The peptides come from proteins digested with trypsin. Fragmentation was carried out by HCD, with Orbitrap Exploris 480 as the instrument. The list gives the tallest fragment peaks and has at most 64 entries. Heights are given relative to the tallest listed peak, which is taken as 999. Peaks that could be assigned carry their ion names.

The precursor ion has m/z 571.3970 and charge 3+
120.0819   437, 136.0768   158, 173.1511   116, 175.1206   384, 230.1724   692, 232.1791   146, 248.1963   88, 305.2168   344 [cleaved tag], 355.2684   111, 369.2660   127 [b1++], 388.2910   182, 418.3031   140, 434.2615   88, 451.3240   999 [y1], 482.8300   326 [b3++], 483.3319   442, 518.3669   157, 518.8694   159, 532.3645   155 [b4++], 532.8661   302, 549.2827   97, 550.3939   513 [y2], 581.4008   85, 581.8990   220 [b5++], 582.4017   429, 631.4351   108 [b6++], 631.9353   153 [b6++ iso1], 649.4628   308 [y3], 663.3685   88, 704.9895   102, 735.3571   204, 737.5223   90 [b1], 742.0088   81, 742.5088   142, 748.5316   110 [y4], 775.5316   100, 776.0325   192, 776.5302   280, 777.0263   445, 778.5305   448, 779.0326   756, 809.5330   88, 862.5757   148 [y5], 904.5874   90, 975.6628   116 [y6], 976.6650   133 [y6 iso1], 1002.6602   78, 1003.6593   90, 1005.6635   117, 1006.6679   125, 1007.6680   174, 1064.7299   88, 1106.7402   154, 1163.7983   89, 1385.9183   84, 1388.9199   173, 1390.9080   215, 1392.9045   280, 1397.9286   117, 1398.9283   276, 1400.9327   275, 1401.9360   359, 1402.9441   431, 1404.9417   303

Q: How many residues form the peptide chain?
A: 7 residues.

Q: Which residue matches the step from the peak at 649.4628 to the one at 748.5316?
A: For a gap of 99.0688, the match is valine (V), with residue mass 99.0684.

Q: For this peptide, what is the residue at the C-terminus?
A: Lysine, i.e. K.

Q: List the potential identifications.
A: (tmtpro)-K(tmtpro)LNVVVK(tmtpro) [99%]

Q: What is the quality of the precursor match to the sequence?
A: The expected m/z is 571.3920, making the error +8.8 ppm.